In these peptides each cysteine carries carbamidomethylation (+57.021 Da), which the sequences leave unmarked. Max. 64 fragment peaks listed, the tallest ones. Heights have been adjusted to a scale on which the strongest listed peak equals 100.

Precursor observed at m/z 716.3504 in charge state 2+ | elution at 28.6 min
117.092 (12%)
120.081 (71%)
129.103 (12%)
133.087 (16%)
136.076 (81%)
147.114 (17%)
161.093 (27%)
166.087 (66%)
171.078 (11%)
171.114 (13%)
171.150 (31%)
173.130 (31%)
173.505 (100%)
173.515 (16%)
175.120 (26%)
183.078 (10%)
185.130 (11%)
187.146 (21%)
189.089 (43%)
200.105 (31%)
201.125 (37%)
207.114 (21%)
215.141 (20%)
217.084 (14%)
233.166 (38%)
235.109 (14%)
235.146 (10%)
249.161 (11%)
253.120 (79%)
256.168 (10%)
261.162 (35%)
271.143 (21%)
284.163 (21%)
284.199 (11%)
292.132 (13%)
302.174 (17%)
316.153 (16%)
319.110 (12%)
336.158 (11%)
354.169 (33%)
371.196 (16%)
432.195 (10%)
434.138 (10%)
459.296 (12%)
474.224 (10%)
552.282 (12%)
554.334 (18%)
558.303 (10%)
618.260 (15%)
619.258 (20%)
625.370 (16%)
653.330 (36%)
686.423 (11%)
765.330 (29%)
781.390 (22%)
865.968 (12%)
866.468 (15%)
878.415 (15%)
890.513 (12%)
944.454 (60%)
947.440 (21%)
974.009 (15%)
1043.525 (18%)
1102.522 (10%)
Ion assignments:
* 120.081 = Imm-F
* 166.087 = y1
* 233.166 = a2
* 235.109 = y2-H2O
* 253.120 = y2
* 261.162 = b2
* 284.163 = int(SIT-H2O)
* 302.174 = int(SIT)
* 319.110 = int(SCA)
* 336.158 = y3-H2O
* 354.169 = y3
* 432.195 = int(SCAI)
* 434.138 = int(ADSC)
* 765.330 = b7
* 878.415 = b8
* 947.440 = b9-H2O
Proposed peptide: LFADSCAISITSF, very strong
Modifications: only the fixed ones | Molecular formula: C64H98N14O21S | Backbone bonds with an ion: 6 of 12 | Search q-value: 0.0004 | From protein: Adenylyl-sulfate kinase (MET14, Q02196) | Location: 91-103 | Termini: one end was not made by the enzyme | Residues whose order the peaks leave open: L1-F2, A3-A7, S9-I10

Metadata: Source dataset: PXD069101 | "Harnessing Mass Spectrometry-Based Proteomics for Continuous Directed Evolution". The sample under study is from Saccharomyces cerevisiae. Recorded for this sample: method: nano C18 LC, Orbitrap Fusion DDA, label-free. Peptides were produced with trypsin as the protease. Ion dissociation was performed by HCD.